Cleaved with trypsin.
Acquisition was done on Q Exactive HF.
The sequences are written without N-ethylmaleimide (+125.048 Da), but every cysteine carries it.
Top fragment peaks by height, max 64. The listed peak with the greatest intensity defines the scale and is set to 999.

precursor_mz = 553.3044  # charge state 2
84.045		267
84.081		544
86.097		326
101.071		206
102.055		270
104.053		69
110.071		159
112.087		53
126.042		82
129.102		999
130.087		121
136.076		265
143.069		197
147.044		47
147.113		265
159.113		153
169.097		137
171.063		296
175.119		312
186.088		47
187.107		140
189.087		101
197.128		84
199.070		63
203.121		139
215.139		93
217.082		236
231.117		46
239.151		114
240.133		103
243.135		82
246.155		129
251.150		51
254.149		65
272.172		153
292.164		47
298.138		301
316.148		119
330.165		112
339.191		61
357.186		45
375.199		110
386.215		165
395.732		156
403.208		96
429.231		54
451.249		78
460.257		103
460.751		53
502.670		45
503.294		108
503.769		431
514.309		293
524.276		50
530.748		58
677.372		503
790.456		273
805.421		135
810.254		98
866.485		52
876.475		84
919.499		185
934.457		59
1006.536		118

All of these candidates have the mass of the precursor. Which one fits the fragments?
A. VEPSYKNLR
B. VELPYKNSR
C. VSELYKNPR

C: VSELYKNPR.

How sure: 99%
Fragment matches: y1+ = 175.119 | y2+ = 272.172 | y3+ = 386.215 | y4+ = 514.309 | y5+ = 677.372 | y5++ = 339.191 | y6+ = 790.456 | y6++ = 395.732 | y7+ = 919.499 | y7++ = 460.257 | y8+ = 1006.536 | y8++ = 503.769 | b2+ = 187.107 | b3+ = 316.148 | b4+ = 429.231 | y7-H2O++ = 451.249 | b2-H2O+ = 169.097 | b3-H2O+ = 298.138 | a2+ = 159.113 | SE-CO internal = 189.087 | SE-H2O internal = 199.070 | EL-CO internal = 215.139 | SE internal = 217.082 | EL internal = 243.135 | YK internal = 292.164 | SEL internal = 330.165 | imm. E-H2O = 84.045 | imm. K-NH3 = 84.081 | imm. L/I = 86.097 | imm. E = 102.055 | imm. R-NH3 = 112.087 | imm. Y = 136.076